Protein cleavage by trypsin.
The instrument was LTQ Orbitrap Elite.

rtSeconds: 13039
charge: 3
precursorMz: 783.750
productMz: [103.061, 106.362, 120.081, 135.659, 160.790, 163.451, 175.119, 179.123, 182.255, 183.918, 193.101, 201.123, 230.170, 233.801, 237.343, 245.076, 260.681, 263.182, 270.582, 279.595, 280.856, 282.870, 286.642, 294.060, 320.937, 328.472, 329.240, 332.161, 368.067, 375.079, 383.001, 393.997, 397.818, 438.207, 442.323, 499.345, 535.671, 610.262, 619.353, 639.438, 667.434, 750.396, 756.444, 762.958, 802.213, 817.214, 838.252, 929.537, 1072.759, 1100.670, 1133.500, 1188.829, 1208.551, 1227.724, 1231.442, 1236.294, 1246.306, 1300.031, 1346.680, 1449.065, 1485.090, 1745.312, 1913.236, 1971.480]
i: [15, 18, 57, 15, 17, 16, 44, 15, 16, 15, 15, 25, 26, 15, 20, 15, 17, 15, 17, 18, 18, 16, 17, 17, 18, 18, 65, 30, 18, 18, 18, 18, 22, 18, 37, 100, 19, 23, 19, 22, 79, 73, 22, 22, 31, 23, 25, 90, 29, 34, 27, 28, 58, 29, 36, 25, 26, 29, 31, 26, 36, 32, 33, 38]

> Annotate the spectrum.
175.119 y1 +R
619.353 y5
750.396 y6 +M
1208.551 y10
329.240 b1 +[TMT6plex]-V
442.323 b2 +L
499.345 b3 +G
667.434 b5 +PA
929.537 b7 +FD
639.438 a5
332.161 int PFS
120.081 Imm-F
230.170 tag ion

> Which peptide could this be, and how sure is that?
[TMT6plex]-VLGPAFDLVDEVDMPFSIR
Conf.: 0.99

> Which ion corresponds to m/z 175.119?
The peak at m/z 175.119 comes from y1, that is, the last residue (R), charge 1+.

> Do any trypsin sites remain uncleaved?
The peptide contains none.

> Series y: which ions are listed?
y1, y5, y6 and y10.

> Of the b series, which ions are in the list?
b1, b2, b3, b5 and b7.